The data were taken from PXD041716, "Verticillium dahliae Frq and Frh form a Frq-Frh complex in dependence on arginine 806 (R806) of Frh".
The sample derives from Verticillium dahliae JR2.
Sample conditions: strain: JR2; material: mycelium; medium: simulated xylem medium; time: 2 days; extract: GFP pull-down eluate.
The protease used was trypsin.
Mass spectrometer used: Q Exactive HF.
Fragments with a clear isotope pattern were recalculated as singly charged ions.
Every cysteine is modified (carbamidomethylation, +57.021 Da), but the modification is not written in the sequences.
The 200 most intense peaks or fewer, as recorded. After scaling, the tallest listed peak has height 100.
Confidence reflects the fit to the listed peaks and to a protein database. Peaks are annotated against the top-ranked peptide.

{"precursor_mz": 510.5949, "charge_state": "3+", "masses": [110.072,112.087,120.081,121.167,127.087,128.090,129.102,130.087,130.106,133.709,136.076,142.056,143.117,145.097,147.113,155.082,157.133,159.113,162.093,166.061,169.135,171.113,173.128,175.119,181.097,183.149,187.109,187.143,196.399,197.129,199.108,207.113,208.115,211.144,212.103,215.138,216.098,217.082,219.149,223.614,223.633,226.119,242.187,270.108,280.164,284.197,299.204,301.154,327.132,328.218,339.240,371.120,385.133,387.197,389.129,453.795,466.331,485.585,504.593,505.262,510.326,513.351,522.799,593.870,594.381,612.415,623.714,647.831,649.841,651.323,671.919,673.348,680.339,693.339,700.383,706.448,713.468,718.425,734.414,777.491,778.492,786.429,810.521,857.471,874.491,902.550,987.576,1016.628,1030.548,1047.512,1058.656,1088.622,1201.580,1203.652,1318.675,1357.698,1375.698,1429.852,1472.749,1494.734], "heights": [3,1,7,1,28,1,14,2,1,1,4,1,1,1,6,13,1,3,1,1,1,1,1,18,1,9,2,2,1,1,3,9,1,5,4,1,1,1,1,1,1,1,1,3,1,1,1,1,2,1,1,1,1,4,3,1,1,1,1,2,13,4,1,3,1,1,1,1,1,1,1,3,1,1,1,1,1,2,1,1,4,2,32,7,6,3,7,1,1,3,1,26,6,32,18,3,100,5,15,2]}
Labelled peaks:
mz,ion
175.119,y1 +R
387.197,y3 +PD
874.491,y7
987.576,y8 +I
1088.622,y9 +T
1203.652,y10 +D
1318.675,y11 +D
1375.698,y12 +G
1472.749,y13 +P
155.082,b2 +GP
212.103,b3 +G
327.132,b4 +D
673.348,y5-NH3
786.429,y6-NH3
857.471,y7-NH3
651.323,y11-NH3^2
1357.698,y12-H2O
127.087,a2
504.593,prec-H2O^3
187.143,internal TI-CO
197.129,internal TI-H2O
215.138,internal TI
217.082,internal DT
270.108,internal PGD
385.133,internal PGDD
389.129,internal GDDT
112.087,imm(R-NH3)
120.081,imm(F)
128.090,a2 iso1
Call: GPGDDTIALFRPDR [near certain]
Molecular formula: C66H104N20O22
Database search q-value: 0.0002
Organism: Verticillium dahliae
Measured neutral mass: 1528.763 Da
Residues whose order the peaks leave open: A8-R11, P12-D13